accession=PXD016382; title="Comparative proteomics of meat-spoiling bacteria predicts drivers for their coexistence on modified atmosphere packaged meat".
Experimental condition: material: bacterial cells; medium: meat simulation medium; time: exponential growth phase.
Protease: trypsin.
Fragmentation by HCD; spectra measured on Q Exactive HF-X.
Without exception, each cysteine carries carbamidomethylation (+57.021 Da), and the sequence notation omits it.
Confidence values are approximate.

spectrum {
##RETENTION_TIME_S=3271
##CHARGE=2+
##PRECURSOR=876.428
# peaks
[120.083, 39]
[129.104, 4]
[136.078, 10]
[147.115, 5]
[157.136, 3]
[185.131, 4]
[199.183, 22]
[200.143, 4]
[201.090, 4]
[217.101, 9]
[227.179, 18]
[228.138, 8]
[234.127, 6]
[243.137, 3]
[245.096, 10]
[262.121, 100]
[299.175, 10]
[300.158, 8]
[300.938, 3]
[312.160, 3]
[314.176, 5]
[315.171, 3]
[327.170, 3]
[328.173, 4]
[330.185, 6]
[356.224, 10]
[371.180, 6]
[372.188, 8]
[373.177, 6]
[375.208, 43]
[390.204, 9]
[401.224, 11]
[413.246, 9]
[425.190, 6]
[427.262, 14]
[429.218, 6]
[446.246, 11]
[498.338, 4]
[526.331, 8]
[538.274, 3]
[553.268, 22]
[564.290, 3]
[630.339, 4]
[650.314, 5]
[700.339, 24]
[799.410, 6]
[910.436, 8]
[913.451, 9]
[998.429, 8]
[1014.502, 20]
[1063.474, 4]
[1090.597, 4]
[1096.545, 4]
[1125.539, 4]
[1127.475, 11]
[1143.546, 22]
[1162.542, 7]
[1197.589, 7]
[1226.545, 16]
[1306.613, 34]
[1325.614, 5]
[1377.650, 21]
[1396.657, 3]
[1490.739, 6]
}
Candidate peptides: {"FNLAYETNVFYQDK": "very high"}
Theoretical neutral mass: 1750.8203 Da | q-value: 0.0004 | Observed mass: 1750.841 Da | Order not shown by the fragments: F1-N2, Q12-D13
Assignments:
y1 147.115
y3 390.204
y4 553.268
y5 700.339
y6 799.410
y7 913.451
y8 1014.502
y9 1143.546
y10 1306.613
y11 1377.650
y12 1490.739
b2 262.121
b3 375.208
b4 446.246
y1-H2O 129.104
y3-H2O 372.188
y3-NH3 373.177
y9-H2O 1125.539
b2-NH3 245.096
b4-NH3 429.218
a2 234.127
internal LA-CO 157.136
internal LA 185.131
internal NL-CO 200.143
internal NL 228.138
internal NLA 299.175
internal TNV 315.171
internal VFYQ 538.274
Imm-F 120.083
Imm-Y 136.078
Probable second peptide in the scan: LIEAVVETDEDLMM(ox)K, charge 2, m/z 876.44; its peaks: b2 227.179, b3 356.224, b4 427.262, b5 526.331, y8 998.429, y9 1127.475, y10 1226.545, y11 1325.614, y12 1396.657